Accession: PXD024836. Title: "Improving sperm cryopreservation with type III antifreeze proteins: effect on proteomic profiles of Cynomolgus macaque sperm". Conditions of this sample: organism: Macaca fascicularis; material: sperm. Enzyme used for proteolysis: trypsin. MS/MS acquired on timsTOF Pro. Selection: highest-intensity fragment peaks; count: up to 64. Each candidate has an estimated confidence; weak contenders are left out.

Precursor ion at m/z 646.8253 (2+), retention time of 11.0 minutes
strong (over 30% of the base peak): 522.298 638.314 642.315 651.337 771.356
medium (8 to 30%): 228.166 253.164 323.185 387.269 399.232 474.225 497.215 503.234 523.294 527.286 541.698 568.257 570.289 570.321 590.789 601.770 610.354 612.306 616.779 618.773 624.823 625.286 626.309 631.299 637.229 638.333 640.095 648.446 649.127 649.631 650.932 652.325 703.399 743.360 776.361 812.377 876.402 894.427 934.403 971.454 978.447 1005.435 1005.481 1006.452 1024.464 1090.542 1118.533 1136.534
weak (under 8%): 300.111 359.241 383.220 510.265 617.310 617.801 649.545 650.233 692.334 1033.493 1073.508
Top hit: RLEQDEYALR
Reliability: very strong, 99%
Chemical formula: C55H89N17O19; Monoisotopic mass: 1291.6521 Da; Mass error: -12.4 ppm; Bond coverage: 8 of 9; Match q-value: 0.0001; Precursor neutral mass: 1291.636 Da; Stretches of unproven order: L2-E3
Fragment assignments: {"b2-NH3": 253.16, "y3": 359.24, "b3": 399.23, "b8++": 503.23, "b4-NH3": 510.27, "y4": 522.30, "b4": 527.29, "b5-NH3": 625.29, "parent-NH3++": 638.31, "b5": 642.32, "y5": 651.34, "a6": 743.36, "b6": 771.36, "y7-H2O": 876.40, "y7": 894.43, "b7": 934.40, "b8": 1005.48, "y8-NH3": 1006.45, "a9": 1090.54, "b9": 1118.53, "y9": 1136.53}